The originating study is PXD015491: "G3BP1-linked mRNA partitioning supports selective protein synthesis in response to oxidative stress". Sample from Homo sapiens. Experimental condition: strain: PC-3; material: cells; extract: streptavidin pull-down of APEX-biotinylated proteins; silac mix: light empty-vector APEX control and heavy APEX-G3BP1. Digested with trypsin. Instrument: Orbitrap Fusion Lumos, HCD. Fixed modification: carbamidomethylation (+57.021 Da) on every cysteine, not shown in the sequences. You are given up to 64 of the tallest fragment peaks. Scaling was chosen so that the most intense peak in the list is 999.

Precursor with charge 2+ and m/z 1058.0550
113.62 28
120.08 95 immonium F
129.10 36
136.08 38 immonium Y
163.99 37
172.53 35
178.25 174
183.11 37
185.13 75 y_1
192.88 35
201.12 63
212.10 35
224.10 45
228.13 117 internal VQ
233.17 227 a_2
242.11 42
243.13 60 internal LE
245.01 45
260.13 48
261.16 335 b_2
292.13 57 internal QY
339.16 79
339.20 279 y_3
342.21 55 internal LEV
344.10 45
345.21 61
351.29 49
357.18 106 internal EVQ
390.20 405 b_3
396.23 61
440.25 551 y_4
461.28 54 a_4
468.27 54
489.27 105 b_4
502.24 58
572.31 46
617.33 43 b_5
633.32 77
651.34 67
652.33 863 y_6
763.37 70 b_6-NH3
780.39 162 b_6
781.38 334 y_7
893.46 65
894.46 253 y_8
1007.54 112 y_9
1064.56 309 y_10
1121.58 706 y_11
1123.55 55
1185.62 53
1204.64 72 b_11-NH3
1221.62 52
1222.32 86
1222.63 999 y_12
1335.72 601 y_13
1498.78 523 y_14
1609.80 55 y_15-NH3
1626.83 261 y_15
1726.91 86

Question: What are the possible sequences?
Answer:
* FLEVQYLTGGLIEPDTPGR(+10), secure, 99%